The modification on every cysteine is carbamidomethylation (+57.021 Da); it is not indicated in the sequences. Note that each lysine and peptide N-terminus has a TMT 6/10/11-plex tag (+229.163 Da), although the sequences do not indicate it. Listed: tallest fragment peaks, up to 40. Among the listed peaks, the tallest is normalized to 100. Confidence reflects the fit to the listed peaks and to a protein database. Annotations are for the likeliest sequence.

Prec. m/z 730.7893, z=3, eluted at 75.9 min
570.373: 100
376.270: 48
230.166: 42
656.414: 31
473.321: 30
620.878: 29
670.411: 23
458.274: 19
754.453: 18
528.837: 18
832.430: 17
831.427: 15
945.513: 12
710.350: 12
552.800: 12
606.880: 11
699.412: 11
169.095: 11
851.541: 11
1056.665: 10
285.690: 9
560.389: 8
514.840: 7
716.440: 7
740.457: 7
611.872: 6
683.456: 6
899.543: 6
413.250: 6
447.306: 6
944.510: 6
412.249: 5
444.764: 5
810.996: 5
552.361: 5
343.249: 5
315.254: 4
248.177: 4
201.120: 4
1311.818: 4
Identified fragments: y1 +K 376.270, y2 +P 473.321, y3 +P 570.373, y3(2+) 285.690, y4 +I 683.456, y6 +PA 851.541, b1 +L 343.249, b2 +D 458.274, b4 +LQ 699.412, b5 +K 1056.665, b5(2+) 528.837, b7(2+) +PS 620.878, b8(2+) +V 670.411, b10(2+) +PA 754.453, b11(2+) +I 810.996, y3-18 552.361, b7-18(2+) 611.872, a1 315.254, PA internal 169.095, intact tag 230.166
Candidates, best first: {"LDLQKPSVPAIPPK": 0.99}
Modified residues: only the fixed ones; Calculated mass: 2189.3756 Da; Bond coverage: 10 of 13; Protein: SH3 domain-containing kinase-binding protein 1 (Sh3kbp1, Q8R550); Location: 432-445; Organism: Mus musculus

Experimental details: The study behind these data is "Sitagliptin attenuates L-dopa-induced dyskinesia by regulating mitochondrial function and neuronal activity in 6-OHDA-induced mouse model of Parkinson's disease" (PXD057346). Sampled organism(s): Mus musculus. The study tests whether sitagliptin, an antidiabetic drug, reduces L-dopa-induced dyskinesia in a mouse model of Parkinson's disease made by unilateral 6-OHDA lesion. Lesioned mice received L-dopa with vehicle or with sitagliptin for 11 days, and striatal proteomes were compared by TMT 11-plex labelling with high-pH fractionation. Recorded for this sample: run type: fraction series; material: striatum; mixed conditions: vehicle + L-dopa and sitagliptin + L-dopa; fraction: fraction 01. Digestion enzyme: trypsin. Mass spectrometer Orbitrap Exploris 240, fragmentation HCD.